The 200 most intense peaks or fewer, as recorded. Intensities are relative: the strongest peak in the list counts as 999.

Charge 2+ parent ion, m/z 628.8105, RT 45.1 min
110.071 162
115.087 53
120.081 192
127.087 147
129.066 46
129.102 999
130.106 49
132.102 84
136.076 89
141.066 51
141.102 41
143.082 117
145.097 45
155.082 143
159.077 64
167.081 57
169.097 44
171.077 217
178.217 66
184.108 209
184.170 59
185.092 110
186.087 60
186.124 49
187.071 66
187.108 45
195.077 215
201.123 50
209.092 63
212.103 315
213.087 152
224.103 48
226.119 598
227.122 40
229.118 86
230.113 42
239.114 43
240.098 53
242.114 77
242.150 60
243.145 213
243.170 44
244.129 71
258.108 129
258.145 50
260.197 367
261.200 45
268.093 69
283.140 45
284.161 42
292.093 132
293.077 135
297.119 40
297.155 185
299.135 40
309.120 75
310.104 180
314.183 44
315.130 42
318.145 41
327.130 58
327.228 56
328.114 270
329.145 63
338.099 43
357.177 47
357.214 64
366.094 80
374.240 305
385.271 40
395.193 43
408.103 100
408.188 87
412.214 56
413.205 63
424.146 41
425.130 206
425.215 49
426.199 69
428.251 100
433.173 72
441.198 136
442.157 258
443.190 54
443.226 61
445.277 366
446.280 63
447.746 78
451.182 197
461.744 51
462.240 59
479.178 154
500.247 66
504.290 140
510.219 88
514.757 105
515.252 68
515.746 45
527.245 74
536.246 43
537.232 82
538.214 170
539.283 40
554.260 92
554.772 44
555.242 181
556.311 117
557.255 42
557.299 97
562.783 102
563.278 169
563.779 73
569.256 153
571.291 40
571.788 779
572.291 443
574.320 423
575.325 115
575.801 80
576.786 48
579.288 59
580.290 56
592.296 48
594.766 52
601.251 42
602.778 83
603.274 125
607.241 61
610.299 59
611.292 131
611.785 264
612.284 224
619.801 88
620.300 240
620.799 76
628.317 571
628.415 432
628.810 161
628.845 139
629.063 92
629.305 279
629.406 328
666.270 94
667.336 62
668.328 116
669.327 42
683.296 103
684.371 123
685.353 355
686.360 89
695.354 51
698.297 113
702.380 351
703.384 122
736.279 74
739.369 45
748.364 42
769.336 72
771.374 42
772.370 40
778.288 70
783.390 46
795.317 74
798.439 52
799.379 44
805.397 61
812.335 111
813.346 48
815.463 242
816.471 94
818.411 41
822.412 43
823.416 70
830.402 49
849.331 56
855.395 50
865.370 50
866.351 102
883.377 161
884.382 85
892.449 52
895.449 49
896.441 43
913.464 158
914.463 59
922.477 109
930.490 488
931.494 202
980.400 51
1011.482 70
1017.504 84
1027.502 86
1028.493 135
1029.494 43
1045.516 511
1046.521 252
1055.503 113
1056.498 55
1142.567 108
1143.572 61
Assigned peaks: {"132.10": "y1 +L", "260.20": "y2 +K", "374.24": "y3 +N", "445.28": "y4 +A", "574.32": "y5 +E", "702.38": "y6 +Q", "815.46": "y7 +L", "930.49": "y8 +D", "1045.52": "y9 +D", "1142.57": "y10 +P", "571.79": "y10²⁺", "212.10": "b2 +NP", "327.13": "b3 +D", "442.16": "b4 +D", "555.24": "b5 +L", "683.30": "b6 +Q", "812.34": "b7 +E", "883.38": "b8 +A", "243.17": "y2-NH3", "357.21": "y3-NH3", "428.25": "y4-NH3", "556.31": "y5-H2O", "684.37": "y6-H2O", "685.35": "y6-NH3", "798.44": "y7-NH3", "913.46": "y8-NH3", "1027.50": "y9-H2O", "1028.49": "y9-NH3", "562.78": "y10-H2O²⁺", "563.28": "y10-NH3²⁺", "195.08": "b2-NH3", "309.12": "b3-H2O", "310.10": "b3-NH3", "424.15": "b4-H2O", "425.13": "b4-NH3", "537.23": "b5-H2O", "538.21": "b5-NH3", "666.27": "b6-NH3", "795.32": "b7-NH3", "865.37": "b8-H2O", "866.35": "b8-NH3", "980.40": "b9-NH3", "554.26": "b10-H2O²⁺", "184.11": "a2", "299.14": "a3", "527.25": "a5", "619.80": "precursor-H2O²⁺", "620.30": "precursor-NH3²⁺", "628.81": "precursor²⁺", "185.09": "internal PD-CO", "186.09": "internal AN", "201.12": "internal DL-CO", "213.09": "internal PD", "229.12": "internal DL", "230.11": "internal QE-CO", "240.10": "internal QE-H2O", "242.15": "internal LQ", "243.15": "internal NK", "258.11": "internal QE", "297.12": "internal EAN-H2O", "314.18": "internal ANK", "315.13": "internal EAN", "328.11": "internal PDD", "329.15": "internal QEA", "357.18": "internal DLQ", "441.20": "internal PDDL", "443.19": "internal QEAN", "443.23": "internal EANK", "569.26": "internal PDDLQ", "698.30": "internal PDDLQE", "261.20": "y2+i", "446.28": "y4+i", "563.78": "y10-NH3²⁺+i", "572.29": "y10²⁺+i", "575.33": "y5+i", "620.80": "precursor-NH3²⁺+i", "686.36": "y6-NH3+i", "703.38": "y6+i", "816.47": "y7+i", "884.38": "b8+i", "914.46": "y8-NH3+i", "931.49": "y8+i", "1029.49": "y9-NH3+i", "1046.52": "y9+i", "1143.57": "y10+i"}
First choice: NPDDLQEANKL (99%)
Modifications: none
Bonds covered: 10 of 10
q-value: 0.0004

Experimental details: Source organism: Homo sapiens. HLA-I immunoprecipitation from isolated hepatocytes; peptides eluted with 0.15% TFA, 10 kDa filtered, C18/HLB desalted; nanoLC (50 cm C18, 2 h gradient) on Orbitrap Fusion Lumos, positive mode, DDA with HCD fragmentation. Recorded for this sample: extract: HLA-I bound peptides (immunoprecipitation). No protease was added before measurement. Instrument used: Orbitrap Fusion Lumos. Fragmentation used: HCD.